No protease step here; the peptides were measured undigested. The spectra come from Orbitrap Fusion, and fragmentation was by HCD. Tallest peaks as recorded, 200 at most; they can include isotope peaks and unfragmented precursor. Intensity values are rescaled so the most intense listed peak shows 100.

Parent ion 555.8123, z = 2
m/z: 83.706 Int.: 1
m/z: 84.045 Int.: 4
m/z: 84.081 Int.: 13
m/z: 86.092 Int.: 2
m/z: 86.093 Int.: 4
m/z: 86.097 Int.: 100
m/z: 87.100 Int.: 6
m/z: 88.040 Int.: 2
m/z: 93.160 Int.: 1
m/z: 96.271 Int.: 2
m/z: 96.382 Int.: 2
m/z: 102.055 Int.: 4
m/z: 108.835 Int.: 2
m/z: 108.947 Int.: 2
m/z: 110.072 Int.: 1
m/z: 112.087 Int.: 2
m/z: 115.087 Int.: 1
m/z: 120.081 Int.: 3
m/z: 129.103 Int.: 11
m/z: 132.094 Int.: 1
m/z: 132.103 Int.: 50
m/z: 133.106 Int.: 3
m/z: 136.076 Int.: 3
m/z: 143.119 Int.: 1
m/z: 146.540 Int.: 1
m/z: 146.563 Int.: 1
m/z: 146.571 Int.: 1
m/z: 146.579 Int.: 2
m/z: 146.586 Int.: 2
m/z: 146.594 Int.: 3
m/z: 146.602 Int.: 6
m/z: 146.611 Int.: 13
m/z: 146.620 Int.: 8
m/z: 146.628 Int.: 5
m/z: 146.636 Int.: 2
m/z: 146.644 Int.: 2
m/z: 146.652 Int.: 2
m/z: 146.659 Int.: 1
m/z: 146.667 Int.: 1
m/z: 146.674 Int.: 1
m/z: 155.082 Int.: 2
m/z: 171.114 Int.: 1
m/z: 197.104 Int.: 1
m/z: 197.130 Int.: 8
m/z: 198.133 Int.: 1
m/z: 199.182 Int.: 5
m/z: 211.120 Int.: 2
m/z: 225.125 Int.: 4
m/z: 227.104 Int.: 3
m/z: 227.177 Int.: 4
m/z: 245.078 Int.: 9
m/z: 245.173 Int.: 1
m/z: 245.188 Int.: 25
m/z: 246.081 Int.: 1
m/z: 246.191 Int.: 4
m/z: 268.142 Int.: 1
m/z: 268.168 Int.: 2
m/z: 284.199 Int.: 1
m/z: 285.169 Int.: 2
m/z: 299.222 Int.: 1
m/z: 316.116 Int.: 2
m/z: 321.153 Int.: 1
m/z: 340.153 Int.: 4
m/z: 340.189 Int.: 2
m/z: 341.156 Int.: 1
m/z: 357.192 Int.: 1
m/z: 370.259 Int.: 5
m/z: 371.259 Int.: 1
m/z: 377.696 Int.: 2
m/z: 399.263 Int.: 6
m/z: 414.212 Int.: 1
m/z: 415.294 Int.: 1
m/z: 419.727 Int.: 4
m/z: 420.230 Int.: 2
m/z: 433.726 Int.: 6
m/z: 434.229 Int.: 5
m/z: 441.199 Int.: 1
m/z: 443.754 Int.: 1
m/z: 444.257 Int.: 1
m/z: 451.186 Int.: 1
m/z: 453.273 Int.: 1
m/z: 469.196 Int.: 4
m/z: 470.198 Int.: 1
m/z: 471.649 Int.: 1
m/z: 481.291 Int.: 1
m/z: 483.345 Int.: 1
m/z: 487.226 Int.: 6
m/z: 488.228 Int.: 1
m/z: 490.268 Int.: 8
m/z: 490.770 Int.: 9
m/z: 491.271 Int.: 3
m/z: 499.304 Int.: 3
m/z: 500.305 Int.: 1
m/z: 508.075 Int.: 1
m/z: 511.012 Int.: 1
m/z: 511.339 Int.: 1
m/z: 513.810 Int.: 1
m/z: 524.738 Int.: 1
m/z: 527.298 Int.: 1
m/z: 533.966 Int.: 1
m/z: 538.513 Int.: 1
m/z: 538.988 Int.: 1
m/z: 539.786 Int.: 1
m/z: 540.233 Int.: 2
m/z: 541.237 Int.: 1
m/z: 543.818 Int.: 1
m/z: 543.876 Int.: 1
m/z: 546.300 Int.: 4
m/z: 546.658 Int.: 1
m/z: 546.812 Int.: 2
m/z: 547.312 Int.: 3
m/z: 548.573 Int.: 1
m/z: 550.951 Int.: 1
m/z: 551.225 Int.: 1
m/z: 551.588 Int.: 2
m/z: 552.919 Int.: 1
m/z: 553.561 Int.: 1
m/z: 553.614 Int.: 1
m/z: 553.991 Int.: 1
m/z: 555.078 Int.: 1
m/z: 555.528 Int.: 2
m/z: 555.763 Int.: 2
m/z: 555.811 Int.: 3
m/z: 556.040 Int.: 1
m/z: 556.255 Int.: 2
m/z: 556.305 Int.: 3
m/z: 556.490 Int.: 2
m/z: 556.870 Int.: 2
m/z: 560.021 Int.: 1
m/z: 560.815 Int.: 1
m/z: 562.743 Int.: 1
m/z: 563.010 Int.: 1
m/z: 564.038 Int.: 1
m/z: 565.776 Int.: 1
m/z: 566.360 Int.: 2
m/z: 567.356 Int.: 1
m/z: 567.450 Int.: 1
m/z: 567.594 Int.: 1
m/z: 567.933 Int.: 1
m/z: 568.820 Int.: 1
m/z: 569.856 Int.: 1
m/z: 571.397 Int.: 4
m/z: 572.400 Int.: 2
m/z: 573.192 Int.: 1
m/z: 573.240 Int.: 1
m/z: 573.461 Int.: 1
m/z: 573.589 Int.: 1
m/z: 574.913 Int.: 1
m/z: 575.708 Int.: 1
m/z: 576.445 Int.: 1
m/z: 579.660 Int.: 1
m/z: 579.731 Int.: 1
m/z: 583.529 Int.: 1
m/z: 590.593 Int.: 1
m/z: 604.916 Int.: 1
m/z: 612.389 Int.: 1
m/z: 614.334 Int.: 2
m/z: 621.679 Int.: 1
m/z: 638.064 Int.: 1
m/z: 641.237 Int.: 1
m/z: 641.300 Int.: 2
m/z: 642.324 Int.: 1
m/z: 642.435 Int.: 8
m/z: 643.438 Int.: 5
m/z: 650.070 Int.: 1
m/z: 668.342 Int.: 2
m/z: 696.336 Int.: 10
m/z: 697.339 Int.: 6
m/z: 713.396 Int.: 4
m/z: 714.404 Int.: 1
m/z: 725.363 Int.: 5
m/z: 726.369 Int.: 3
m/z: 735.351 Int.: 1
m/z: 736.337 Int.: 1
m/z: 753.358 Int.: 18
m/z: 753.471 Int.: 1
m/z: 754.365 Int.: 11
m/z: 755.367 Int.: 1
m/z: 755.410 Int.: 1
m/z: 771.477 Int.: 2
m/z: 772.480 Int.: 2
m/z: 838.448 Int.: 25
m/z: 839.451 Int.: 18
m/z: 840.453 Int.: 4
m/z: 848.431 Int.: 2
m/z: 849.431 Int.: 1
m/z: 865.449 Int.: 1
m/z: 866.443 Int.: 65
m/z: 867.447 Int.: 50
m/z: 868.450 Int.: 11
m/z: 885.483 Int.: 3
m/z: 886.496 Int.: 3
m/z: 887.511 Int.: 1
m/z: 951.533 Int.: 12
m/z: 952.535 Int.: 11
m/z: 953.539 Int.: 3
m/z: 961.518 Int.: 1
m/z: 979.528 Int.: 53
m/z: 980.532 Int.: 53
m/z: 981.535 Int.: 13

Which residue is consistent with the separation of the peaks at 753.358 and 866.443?
A gap of 113.085 fits leucine or isoleucine (L/I), residue mass 113.084.

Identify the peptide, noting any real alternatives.
* (-17.03)-QLDEARGLLL, firm

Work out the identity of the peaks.
a1 = 84.045; immonium L/I = 86.097; immonium L/I M+1 = 87.100; immonium D = 88.040; immonium E = 102.055; immonium R-NH3 = 112.087; y1 = 132.103; y1 M+1 = 133.106; internal GL-CO = 143.119; internal GL = 171.114; a2 = 197.130; a2 M+1 = 198.133; b2 = 225.125; y2-H2O = 227.177; internal DE = 245.078; y2 = 245.188; internal DE M+1 = 246.081; y2 M+1 = 246.191; internal GLL = 284.199; internal ARG = 285.169; internal DEA = 316.116; b3 = 340.153; b3 M+1 = 341.156; internal EAR = 357.192; internal EARG = 414.212; y4 = 415.294; b8^2 = 433.726; b8^2 M+1 = 434.229; a4 = 441.199; y8^2 = 443.754; y8^2 M+1 = 444.257; b4-H2O = 451.186; b4 = 469.196; b4 M+1 = 470.198; b9^2 = 490.268; b9^2 M+1 = 490.770; b9^2 M+2 = 491.271; b5 = 540.233; b5 M+1 = 541.237; precursor-H2O^2 = 546.812; y5 = 571.397; y5 M+1 = 572.400; y6 = 642.435; y6 M+1 = 643.438; a6 = 668.342; b6 = 696.336; b6 M+1 = 697.339; a7 = 725.363; a7 M+1 = 726.369; b7-H2O = 735.351; b7-NH3 = 736.337; b7 = 753.358; y7-H2O = 753.471; b7 M+1 = 754.365; b7 M+2 = 755.367; y7 = 771.477; a8 = 838.448; a8 M+1 = 839.451; a8 M+2 = 840.453; b8-H2O = 848.431; b8-H2O M+1 = 849.431; b8 = 866.443; b8 M+1 = 867.447; b8 M+2 = 868.450; a9 = 951.533; a9 M+1 = 952.535; a9 M+2 = 953.539; b9-H2O = 961.518; b9 = 979.528; b9 M+1 = 980.532; b9 M+2 = 981.535

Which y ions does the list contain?
y1, y2, y4, y5, y6, y7 and y8.

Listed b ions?
b2, b3, b4, b5, b6, b7, b8 and b9.

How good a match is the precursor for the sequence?
Since the calculated m/z is 555.8113, the error works out to +1.8 ppm.

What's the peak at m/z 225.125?
You are looking at b2 at m/z 225.125, which corresponds to the first 2 residues (QL), charge 1+.